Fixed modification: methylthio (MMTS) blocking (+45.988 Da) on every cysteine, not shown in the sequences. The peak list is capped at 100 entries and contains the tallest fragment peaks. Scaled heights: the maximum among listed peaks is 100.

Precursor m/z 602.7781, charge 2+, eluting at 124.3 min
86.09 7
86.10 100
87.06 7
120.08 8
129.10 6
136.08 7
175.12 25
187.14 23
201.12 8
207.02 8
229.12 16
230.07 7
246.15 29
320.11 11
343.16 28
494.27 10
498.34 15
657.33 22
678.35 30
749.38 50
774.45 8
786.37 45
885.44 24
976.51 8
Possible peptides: {"GCLVEYATFR": "secure, 99%"}
Formula: C53H81N13O15S2 | Calculated monoisotopic mass: 1203.5417 Da | Precursor error: -0.0 ppm | Bonds covered: 6 of 9 | Residues whose order the peaks leave open: G1-C2, A7-F9
Fragment assignments: {"86.10": "Imm-L/I", "786.37": "y6", "175.12": "y1", "885.44": "y7", "657.33": "y5", "229.12": "internal-VE", "320.11": "b3", "494.27": "y4", "201.12": "internal-VE-CO", "120.08": "Imm-F", "207.02": "b2", "136.08": "Imm-Y"}

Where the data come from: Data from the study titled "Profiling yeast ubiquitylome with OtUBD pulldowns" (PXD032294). Sampled organism(s): Saccharomyces cerevisiae. Experimental condition: material: whole cell lysate, affinity pulldown eluate; medium: YPD; time: mid-exponential phase. The proteins had been digested by trypsin. The peptides were measured on Q Exactive.